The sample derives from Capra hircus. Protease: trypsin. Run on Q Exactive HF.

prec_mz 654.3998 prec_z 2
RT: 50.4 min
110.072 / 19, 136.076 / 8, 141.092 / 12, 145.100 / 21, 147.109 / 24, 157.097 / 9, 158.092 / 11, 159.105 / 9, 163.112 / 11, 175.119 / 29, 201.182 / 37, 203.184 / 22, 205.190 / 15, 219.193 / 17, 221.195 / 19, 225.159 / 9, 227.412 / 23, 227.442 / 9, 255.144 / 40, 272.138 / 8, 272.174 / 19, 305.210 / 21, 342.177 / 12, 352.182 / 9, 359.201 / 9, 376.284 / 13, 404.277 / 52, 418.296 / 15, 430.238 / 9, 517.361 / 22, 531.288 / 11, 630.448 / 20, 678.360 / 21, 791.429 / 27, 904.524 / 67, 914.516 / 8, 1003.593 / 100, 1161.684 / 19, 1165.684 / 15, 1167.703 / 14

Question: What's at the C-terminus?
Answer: It is arginine (R).

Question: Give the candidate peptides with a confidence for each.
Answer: [+304.2054]-VLLFTASPR
Confidence in the match: high

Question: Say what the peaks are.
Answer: y1-17 (158.092), y1 (175.119), y2-17 (255.144), y2 (272.174), tag ion (305.210), y3-17 (342.177), y3 (359.201), a1 (376.284), b1 (404.277), y4 (430.238), b2 (517.361), y5 (531.288), b3 (630.448), y6 (678.360), y7 (791.429), y8 (904.524)

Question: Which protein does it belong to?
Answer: Ankyrin repeat- and BTB/POZ domain-containing protein 3 (ABTB3, A0A452G9V6), residues 942 to 950 (shared; other genes: 2).

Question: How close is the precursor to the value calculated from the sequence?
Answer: Against the calculated m/z of 654.4031, the error is -5.0 ppm.

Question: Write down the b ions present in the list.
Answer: b1, b2 and b3.